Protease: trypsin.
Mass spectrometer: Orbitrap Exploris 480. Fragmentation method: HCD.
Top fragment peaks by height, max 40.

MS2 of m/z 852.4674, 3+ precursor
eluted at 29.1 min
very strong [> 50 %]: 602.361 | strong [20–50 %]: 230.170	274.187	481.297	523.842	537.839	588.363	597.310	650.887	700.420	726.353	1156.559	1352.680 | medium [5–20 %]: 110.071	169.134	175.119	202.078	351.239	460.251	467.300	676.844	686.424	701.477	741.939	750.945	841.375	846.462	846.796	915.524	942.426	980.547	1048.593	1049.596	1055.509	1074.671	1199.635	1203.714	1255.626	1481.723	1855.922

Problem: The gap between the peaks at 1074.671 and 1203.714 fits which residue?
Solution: A residue mass of 129.043, that of glutamate (E), matches the observed gap of 129.043.

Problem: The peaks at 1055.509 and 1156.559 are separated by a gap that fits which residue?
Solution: The distance between the peaks is 101.050, which fits the residue mass of threonine (T), 101.048.

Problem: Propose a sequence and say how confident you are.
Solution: (tmt)-GGK(tmt)PYLEPVTLTDEHGEVR
Confidence: 99%
Lower-ranked matches: nothing close

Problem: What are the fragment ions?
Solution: 175.12 [y1], 274.19 [y2], 460.25 [y4], 597.31 [y5], 726.35 [y6], 841.38 [y7], 942.43 [y8], 1055.51 [y9], 1156.56 [y10], 1255.63 [y11], 1352.68 [y12], 676.84 [y12++], 1481.72 [y13], 701.48 [b3], 351.24 [b3++], 481.30 [b5++], 1074.67 [b6], 537.84 [b6++], 1203.71 [b7], 602.36 [b7++], 650.89 [b8++], 700.42 [b9++], 750.95 [b10++], 915.52 [b13++], 741.94 [b10-H2O++], 846.46 [parent-H2O+++], 846.80 [parent-NH3+++], 110.07 [immonium H], 230.17 [intact tag]

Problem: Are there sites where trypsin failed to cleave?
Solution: No missed cleavages.